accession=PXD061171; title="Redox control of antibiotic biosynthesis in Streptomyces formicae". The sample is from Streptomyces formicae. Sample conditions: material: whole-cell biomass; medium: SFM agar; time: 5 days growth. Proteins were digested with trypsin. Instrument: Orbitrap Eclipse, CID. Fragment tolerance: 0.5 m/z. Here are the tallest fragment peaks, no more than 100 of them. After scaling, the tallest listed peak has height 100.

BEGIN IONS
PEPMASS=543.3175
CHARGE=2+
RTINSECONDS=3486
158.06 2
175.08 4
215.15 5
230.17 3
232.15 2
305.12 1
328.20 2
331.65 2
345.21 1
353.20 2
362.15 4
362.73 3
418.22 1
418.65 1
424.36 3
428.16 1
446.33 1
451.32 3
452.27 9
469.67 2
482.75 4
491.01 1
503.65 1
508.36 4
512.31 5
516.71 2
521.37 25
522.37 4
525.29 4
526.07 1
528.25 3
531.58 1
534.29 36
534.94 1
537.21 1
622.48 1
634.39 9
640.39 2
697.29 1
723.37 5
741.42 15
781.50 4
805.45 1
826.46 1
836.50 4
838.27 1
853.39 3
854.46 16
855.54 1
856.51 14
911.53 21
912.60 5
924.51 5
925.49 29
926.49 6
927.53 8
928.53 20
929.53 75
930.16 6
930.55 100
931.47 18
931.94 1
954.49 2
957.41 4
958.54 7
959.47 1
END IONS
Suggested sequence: [TMTpro]-FSTTIGR
Confidence in the match: very strong, 98%
Not ruled out: -
PTMs: a TMTpro tag on the N-terminus
Precursor error: +0.3 ppm
Bond coverage: 4 of 6
Source protein: Putative oxidoreductase (KY5_3731c, A0A291QAM4)
Species: Streptomyces formicae
Residues whose order the peaks leave open: S2-T4
Interpreted peaks: 175.08 (y1); 232.15 (y2); 634.39 (y6); 452.27 (b1); 741.42 (b4); 854.46 (b5); 911.53 (b6); 215.15 (y2-NH3); 328.20 (y3-NH3); 521.37 (b2-H2O); 723.37 (b4-H2O); 836.50 (b5-H2O); 424.36 (a1); 534.29 (precursor-H2O++); 522.37 (b2-H2O M+1); 855.54 (b5 M+1); 912.60 (b6 M+1)